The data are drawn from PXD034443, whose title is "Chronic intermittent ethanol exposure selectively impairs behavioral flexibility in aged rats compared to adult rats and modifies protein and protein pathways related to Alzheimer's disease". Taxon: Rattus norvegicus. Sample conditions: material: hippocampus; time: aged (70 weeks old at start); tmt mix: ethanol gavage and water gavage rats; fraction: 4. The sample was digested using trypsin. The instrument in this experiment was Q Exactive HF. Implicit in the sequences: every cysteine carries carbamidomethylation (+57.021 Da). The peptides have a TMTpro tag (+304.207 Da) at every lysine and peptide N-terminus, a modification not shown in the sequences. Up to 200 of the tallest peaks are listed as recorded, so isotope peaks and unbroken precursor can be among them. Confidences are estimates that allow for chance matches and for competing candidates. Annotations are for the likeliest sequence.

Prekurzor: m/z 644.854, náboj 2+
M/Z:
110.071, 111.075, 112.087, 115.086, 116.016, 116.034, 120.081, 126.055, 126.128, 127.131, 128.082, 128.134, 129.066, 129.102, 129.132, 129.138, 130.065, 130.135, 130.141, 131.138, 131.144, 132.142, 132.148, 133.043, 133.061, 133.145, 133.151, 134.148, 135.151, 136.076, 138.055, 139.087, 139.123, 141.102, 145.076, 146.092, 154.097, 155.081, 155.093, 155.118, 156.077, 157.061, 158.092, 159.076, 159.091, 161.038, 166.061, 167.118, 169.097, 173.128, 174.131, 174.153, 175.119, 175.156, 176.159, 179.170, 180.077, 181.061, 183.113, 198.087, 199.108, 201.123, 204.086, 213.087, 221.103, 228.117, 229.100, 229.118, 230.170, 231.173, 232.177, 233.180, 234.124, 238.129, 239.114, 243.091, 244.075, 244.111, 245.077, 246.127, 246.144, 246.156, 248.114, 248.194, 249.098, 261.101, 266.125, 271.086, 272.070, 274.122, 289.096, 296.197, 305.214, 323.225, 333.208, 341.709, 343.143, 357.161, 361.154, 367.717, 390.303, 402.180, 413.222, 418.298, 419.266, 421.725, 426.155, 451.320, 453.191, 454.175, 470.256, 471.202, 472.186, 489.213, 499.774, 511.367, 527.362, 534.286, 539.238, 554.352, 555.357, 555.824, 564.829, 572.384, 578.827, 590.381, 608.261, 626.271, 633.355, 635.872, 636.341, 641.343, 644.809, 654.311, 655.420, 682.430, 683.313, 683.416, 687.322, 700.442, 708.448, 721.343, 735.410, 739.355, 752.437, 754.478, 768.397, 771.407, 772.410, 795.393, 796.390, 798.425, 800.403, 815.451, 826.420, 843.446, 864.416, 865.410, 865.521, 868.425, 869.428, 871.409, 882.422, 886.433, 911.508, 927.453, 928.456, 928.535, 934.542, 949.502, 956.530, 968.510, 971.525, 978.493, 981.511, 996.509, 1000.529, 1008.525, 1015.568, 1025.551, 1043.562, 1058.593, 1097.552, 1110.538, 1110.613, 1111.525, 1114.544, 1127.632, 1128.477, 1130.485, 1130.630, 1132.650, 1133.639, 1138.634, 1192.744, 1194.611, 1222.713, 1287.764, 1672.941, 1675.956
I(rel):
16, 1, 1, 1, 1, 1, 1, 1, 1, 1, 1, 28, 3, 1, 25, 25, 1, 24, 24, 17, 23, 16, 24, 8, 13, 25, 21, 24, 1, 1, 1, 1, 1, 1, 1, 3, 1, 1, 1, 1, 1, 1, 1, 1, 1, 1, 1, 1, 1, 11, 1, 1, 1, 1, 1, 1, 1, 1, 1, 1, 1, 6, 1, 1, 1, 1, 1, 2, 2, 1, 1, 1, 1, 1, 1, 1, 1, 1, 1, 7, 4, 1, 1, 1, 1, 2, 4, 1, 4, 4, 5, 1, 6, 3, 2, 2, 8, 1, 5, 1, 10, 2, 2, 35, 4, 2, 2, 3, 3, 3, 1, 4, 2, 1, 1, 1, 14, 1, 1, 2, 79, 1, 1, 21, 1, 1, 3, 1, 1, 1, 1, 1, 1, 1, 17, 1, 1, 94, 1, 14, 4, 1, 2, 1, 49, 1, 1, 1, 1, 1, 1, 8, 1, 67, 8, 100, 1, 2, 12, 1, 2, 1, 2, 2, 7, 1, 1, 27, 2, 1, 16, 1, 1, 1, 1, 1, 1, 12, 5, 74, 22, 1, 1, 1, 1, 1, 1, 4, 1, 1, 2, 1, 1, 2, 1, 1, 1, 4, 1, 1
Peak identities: 110.071: imm. H, 111.075: imm. H isotope, 116.034: y1-NH3+, 126.128: tag reporter, 127.131: tag reporter, 128.134: tag reporter, 129.132: tag reporter, 129.138: tag reporter, 130.135: tag reporter, 130.141: tag reporter, 131.138: tag reporter, 131.144: tag reporter, 132.142: tag reporter, 132.148: tag reporter, 133.043: imm. C(cam), 133.145: tag reporter, 133.151: tag reporter, 134.148: tag reporter, 135.151: tag reporter, 173.128: int. IS-CO, 174.131: int. IS-CO isotope, 183.113: int. IS-H2O, 201.123: int. IS, 229.118: y2-NH3+, 238.129: int. HQ-CO, 246.127: int. CI-CO, 246.144: y2+, 261.101: int. QC-CO, 266.125: int. HQ, 274.122: int. CI, 289.096: int. QC, 305.214: whole tag, 343.143: int. CIS-H2O, 361.154: int. CIS, 390.303: a1+, 402.180: int. QCI, 413.222: b4-H2O++, 418.298: b1+, 426.155: int. HQC, 470.256: b5-NH3++, 489.213: int. QCIS, 527.362: a2+, 539.238: int. HQCI, 555.357: b2+, 578.827: b7++, 636.341: parent-NH3++, 655.420: a3+, 683.416: b3+, 815.451: a4+, 826.420: b4-NH3+, 843.446: b4+, 871.409: y7+, 928.535: a5+, 956.530: b5+, 1015.568: a6+, 1025.551: b6-H2O+, 1043.562: b6+, 1138.634: b7-H2O+
ID: IHQCISIN [fairly confident, 95%]
Share of listed intensity explained: 78%
Bonds covered: 7 of 7
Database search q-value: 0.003
Protein match: Eukaryotic translation initiation factor 3 subunit E (Eif3e, Q641X8)
Termini: one end was not made by the enzyme
Order taken from the database: none